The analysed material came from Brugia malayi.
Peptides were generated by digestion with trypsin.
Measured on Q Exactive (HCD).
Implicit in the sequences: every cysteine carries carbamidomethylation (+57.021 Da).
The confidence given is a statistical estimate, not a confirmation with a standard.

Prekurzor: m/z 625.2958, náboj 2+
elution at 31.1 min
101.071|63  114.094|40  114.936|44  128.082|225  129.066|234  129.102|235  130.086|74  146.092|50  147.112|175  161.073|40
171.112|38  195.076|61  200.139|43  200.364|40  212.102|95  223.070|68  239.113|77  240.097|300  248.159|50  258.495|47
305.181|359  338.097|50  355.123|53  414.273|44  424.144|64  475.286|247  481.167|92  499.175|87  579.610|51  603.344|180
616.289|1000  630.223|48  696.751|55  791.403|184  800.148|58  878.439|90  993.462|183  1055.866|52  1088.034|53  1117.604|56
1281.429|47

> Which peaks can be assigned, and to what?
147.112 y1 +K | 248.159 y2 +T | 305.181 y3 +G | 475.286 y5 +GL | 603.344 y6 +Q | 791.403 y8 +GM | 878.439 y9 +S | 993.462 y10 +D | 129.102 y1-H2O | 130.086 y1-NH3 | 239.113 b2-H2O | 240.097 b2-NH3 | 355.123 b3-NH3 | 499.175 b5-NH3 | 101.071 a1 | 616.289 parent-H2O^2 | 171.112 internal-GL

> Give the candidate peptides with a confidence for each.
QQDSGMQGLGTK (confidence 99%)

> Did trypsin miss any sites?
No missed sites.